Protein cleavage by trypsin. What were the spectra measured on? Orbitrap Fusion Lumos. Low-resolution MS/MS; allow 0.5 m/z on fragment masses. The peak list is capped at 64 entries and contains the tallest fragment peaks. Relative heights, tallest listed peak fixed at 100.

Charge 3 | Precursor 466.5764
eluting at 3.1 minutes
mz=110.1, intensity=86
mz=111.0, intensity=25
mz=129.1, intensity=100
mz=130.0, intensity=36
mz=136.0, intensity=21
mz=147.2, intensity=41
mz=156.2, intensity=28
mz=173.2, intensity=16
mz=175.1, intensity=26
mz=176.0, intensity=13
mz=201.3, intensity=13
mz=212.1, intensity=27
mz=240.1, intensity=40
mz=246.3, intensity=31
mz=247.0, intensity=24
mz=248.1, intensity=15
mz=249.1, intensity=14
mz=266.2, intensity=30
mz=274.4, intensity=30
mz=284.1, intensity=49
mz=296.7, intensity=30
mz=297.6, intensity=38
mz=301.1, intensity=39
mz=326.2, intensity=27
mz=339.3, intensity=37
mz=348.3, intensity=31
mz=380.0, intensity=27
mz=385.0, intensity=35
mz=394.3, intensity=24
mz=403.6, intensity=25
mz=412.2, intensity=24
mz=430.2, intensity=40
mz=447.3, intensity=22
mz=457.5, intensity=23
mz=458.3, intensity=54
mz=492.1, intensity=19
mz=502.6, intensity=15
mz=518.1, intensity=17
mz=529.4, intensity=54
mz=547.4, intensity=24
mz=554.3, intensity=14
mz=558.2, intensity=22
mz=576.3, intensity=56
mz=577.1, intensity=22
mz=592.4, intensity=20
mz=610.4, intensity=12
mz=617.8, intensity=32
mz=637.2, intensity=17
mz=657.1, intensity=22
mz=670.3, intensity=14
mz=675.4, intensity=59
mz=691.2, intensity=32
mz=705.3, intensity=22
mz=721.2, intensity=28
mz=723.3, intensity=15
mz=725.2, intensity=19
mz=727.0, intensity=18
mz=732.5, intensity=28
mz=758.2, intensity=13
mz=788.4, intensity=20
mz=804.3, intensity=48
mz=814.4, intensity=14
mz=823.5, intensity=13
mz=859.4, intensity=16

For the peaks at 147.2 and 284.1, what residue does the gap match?
The spacing comes out at 136.9. That corresponds to histidine (H), residue mass 137.1.

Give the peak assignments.
129.1 [y1-H2O or b2++] | 110.1 [imm(H)] | 675.4 [y5] | 576.3 [y4] | 284.1 [y2] | 147.2 [y1] | 266.2 [y2-H2O] | 394.3 [b3] | 558.2 [y4-H2O or b9++] | 447.3 [y3] | 136.0 [imm(Y)] | 788.4 [y6] | 723.3 [b6] | 610.4 [b5]

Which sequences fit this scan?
{"KQHDTLVEYHK": "confident"}

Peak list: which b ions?
b3, b5 and b6.

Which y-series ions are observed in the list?
y1, y2, y3, y4, y5 and y6.